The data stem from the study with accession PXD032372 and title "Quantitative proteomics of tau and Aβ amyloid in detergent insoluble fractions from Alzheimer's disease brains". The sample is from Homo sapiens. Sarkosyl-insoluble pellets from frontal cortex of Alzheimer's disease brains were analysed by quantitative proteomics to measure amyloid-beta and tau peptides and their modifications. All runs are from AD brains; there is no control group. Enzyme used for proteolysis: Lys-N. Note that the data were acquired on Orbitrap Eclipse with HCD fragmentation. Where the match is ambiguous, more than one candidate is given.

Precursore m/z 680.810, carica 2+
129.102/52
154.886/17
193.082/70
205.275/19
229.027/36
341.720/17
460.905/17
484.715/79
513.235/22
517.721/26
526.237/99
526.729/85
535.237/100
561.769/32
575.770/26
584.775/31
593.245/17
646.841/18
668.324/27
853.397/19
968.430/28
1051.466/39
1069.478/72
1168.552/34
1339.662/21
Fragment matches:
* 193.082 = y2 +SS
* 668.324 = b5
* 853.397 = b7 +NA
* 968.430 = b8 +D
* 484.715 = b8²⁺
* 1069.478 = b9 +T
* 535.237 = b9²⁺
* 1168.552 = b10 +V
* 584.775 = b10²⁺
* 1051.466 = b9-H2O
* 526.237 = b9-H2O²⁺
* 526.729 = b9-NH3²⁺
* 575.770 = b10-H2O²⁺
Interpretation: KEC(+57.02)HLNADTVSS
Confidence in the match: 90%
Formula: C54H89N17O22S; Theoretical neutral mass: 1359.6089 Da; Backbone bonds with an ion: 5 of 11; Protein's organism: Homo sapiens; Observed mass: 1359.605 Da; Order taken from the database: K1-L5, N6-A7